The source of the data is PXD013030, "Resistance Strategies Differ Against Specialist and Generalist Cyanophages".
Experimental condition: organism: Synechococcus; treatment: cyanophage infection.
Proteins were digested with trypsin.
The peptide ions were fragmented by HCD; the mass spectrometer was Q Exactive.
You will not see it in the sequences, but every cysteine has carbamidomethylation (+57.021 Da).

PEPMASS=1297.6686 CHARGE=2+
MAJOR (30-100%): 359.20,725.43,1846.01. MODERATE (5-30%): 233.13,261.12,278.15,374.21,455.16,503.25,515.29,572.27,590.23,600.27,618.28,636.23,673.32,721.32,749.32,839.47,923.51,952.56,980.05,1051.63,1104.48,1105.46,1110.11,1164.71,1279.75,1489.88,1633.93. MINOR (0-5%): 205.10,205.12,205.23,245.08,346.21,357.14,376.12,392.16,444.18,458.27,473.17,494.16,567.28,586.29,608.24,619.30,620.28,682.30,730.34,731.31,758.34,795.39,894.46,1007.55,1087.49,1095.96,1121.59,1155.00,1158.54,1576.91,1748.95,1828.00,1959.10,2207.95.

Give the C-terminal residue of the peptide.
Residue: arginine (R).

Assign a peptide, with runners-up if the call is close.
* EDMPYLPDGTPVDIVLNPLGVPSR | confident

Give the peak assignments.
233.13 internal PY-CO, 245.08 b2, 261.12 internal PY, 359.20 y3, 374.21 internal PYL, 376.12 b3, 392.16 internal MPY, 455.16 b4-H2O, 458.27 y4, 473.17 b4, 515.29 y5, 567.28 internal PDGTPV, 586.29 internal PYLPD, 608.24 a5, 636.23 b5, 721.32 a6, 725.43 y7, 731.31 b6-H2O, 749.32 b6, 839.47 y8, 923.51 y18++, 952.56 y9, 980.05 y19++, 1051.63 y10, 1110.11 y21++, 1164.71 y11, 1279.75 y12, 1576.91 y15, 1633.93 y16, 1748.95 y17, 1828.00 y18-H2O, 1846.01 y18, 1959.10 y19

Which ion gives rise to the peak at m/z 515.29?
mz=515.29; ion=y5; description=the last 5 residues (GVPSR), charge 1+